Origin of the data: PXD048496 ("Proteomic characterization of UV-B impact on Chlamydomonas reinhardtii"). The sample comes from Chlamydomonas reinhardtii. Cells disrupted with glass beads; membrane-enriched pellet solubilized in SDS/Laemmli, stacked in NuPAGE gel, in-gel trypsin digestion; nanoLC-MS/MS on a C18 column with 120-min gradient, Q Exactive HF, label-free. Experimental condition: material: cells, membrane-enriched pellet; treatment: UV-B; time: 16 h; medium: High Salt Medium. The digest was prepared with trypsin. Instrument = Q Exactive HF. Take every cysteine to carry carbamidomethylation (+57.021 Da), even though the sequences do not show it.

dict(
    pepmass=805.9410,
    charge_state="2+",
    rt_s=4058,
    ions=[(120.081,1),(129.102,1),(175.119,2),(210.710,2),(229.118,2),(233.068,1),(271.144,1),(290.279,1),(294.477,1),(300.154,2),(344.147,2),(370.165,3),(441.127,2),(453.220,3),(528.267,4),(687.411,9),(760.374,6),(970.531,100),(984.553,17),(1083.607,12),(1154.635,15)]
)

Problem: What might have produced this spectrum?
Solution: EVDLAIPADLGTLQR (99%)

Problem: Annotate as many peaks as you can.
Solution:
175.119 y1
229.118 b2
300.154 int(DLA)
344.147 b3
528.267 b5
687.411 y6
970.531 y9
1083.607 y10
1154.635 y11

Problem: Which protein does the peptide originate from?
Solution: Uncharacterized protein (CHLRE_10g463150v5, A0A2K3DC00), residues 218 to 232.

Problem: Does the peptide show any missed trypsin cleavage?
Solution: No, none.